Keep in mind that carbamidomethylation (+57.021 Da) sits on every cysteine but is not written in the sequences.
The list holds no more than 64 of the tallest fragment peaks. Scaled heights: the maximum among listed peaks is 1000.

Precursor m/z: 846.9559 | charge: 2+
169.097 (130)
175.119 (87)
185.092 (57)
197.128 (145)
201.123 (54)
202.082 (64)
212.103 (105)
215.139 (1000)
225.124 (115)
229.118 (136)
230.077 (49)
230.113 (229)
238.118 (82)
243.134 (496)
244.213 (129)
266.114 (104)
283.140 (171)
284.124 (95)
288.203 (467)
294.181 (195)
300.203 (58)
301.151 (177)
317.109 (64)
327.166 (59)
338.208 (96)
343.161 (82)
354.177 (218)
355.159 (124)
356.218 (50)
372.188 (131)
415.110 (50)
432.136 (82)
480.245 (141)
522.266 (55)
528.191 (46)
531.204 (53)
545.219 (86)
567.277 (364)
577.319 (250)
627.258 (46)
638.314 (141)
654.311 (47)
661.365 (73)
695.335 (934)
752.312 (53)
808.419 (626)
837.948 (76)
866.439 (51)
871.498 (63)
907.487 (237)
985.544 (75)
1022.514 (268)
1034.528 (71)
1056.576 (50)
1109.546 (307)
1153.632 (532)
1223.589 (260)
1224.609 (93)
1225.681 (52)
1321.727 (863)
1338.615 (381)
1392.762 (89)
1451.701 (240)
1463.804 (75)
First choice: QTAAPAPANGNLLADIR
P(correct): 99%
Calculated mass: 1691.8955 Da | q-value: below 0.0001 | Observed mass: 1691.897 Da | Order not fixed by the main ion series: Q1-T2, P5-A6, G10-D15
Fragment annotation:
- 175.119: y1
- 212.103: b2-H2O
- 230.113: b2
- 283.140: b3-H2O
- 284.124: b3-NH3
- 288.203: y2
- 301.151: b3
- 354.177: b4-H2O
- 355.159: b4-NH3
- 372.188: b4
- 522.266: b6-H2O
- 577.319: y11^2
- 661.365: y13^2
- 837.948: p-H2O^2
- 871.498: y8
- 985.544: y9
- 1056.576: y10
- 1153.632: y11
- 1321.727: y13
- 1392.762: y14
- 1463.804: y15
Further peaks fit a co-eluting peptide: EILDNSDVIGASGEFK (2+), giving b2 243.134, y2 294.181, b3 356.218, y4 480.245, y5 567.277, y6 638.314, y7 695.335, y8 808.419, y9 907.487, y10 1022.514, y11 1109.546, y12 1223.589, y13 1338.615, y14 1451.701

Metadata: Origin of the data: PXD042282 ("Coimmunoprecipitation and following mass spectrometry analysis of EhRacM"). The sample was sourced from Entamoeba histolytica HM-1:IMSS. Sample conditions: strain: HM-1:IMSS; material: trophozoites; genotype: empty vector (pEhEx-HA mock); treatment: DSP crosslinking; medium: BIS medium; extract: anti-HA co-immunoprecipitation eluate. Digestion: trypsin. Tandem mass spectra were obtained on Orbitrap Fusion Lumos.